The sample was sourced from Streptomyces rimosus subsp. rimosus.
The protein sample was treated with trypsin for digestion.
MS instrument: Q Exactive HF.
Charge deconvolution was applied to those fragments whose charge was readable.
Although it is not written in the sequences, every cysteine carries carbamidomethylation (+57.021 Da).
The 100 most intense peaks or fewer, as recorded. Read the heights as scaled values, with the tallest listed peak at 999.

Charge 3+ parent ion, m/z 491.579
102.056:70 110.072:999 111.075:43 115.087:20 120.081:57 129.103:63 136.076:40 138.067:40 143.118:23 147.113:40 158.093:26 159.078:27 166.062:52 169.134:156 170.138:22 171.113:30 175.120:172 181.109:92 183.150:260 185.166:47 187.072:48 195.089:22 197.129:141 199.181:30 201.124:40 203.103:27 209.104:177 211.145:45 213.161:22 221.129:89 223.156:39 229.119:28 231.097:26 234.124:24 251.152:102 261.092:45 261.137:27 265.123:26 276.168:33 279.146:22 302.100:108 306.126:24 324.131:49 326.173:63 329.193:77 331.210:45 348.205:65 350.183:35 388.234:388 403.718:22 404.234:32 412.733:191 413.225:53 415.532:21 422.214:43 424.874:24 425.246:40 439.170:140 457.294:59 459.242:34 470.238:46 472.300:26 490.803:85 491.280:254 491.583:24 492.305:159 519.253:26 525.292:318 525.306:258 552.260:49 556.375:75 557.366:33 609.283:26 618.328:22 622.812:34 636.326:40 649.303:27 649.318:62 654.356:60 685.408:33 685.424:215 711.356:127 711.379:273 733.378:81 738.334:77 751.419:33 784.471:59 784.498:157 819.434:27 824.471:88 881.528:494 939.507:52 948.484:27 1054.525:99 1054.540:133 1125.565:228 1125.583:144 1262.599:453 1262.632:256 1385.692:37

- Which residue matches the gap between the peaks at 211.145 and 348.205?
  Taking the difference yields 137.060, in agreement with histidine (H), residue mass 137.059.

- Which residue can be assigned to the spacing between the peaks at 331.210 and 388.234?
  The spacing of 57.024 matches glycine (G), whose residue mass is 57.021.

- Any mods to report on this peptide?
  Negative.

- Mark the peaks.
  - y1 +R, 175.12
- y3 +GV, 331.21
- y4 +G, 388.23
- y5 +H, 525.29
- y7 +GE, 711.36
- y9^2 +DL, 470.24
- y12 +HAD, 1262.60
- b2 +PL, 211.15
- b3 +H, 348.21
- b6 +ADD, 649.30
- y1-NH3, 158.09
- y6-H2O, 636.33
- y8-H2O^2, 403.72
- a2, 183.15
- precursor^3, 491.58
- ADD internal, 302.10
- HAD internal, 324.13
- imm(E), 102.06
- imm(H), 110.07
- imm(H) M+1, 111.08

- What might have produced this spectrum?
  PLHADDLGEHGGVR
Match confidence: 99%

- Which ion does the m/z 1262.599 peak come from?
  m/z: 1262.599 | Ion: y12 | Description: the last 12 residues (HADDLGEHGGVR), charge 1+

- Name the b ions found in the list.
  b2, b3 and b6.